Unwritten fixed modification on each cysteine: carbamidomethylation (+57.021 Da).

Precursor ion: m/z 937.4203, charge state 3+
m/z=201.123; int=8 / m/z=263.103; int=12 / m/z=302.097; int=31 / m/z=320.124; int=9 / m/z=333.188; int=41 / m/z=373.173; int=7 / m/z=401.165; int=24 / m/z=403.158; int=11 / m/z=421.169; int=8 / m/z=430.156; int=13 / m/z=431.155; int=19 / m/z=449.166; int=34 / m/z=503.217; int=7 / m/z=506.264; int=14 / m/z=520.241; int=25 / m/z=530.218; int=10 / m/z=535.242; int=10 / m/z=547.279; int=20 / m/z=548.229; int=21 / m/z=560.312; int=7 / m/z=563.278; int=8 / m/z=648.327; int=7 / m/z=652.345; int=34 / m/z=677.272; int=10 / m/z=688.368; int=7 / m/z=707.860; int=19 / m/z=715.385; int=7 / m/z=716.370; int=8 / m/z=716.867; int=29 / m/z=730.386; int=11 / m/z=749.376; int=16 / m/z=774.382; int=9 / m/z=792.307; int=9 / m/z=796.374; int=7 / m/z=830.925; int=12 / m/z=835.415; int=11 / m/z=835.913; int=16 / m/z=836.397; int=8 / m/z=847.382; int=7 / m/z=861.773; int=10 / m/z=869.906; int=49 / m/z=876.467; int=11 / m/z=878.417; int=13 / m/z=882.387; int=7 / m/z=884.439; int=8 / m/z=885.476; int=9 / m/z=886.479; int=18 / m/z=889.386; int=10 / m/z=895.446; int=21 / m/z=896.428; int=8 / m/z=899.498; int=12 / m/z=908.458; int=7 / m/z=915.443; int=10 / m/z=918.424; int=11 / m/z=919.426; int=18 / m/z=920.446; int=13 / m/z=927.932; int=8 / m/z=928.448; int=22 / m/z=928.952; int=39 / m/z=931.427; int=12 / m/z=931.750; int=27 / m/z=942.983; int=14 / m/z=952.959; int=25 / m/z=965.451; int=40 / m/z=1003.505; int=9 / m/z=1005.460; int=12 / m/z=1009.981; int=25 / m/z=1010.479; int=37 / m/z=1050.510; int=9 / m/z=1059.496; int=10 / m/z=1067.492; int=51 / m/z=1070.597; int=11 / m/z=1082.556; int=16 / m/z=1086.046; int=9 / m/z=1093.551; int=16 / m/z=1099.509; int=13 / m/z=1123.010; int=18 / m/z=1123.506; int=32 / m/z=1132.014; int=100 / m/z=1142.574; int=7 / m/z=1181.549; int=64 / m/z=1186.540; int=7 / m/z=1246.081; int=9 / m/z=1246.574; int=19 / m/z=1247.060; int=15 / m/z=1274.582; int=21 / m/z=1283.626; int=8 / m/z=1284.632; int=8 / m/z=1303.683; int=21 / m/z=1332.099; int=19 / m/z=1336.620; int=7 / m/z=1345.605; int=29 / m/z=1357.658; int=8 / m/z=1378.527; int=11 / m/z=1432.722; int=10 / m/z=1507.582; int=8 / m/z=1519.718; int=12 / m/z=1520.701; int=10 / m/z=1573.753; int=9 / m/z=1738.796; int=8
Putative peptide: FN(deam)GEVEDNDELDEPIKSETLSDGTR
Probability correct: 98%
Mods: deamidation on N2
Chemical formula: C116H180N30O51
Monoisotopic mass: 2809.2414 Da
Mass error: -0.8 ppm
Bonds covered: 20 of 24
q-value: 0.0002
Measured neutral mass: 2809.239 Da
Peaks accounted for: LS internal (201.123), b2 (263.103), N(deam)GE internal (302.097), b3 (320.124), y3 (333.188), LSDG internal (373.173), N(deam)GEV internal (401.165), a4 (421.169), b4-18 (431.155), b4 (449.166), a5 (520.241), b5-18 (530.218), y5 (535.242), y10^2 (547.279), b5 (548.229), y6 (648.327), y12^2 (652.345), b6 (677.272), y13-18^2 (707.860), y13^2 (716.867), y7 (749.376), y14^2 (774.382), b7 (792.307), y15^2 (830.925), y8 (878.417), y16^2 (895.446), parent-18^3 (931.427), parent-17^3 (931.750), y17^2 (952.959), y9 (965.451), y18^2 (1009.981), y18^2 13C (1010.479), y19^2 (1067.492), y10 (1093.551), y20-18^2 (1123.010), y20-17^2 (1123.506), y20^2 (1132.014), y21^2 (1181.549), y22^2 (1246.081), y22^2 13C (1246.574), y23^2 (1274.582), y12 (1303.683), y24^2 (1332.099), b12 (1378.527), y13 (1432.722), b13 (1507.582)

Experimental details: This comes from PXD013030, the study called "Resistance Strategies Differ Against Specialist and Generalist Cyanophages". Recorded for this sample: organism: Synechococcus; treatment: uninfected. The sample was digested using trypsin. Precursors were fragmented using HCD; instrument: Q Exactive.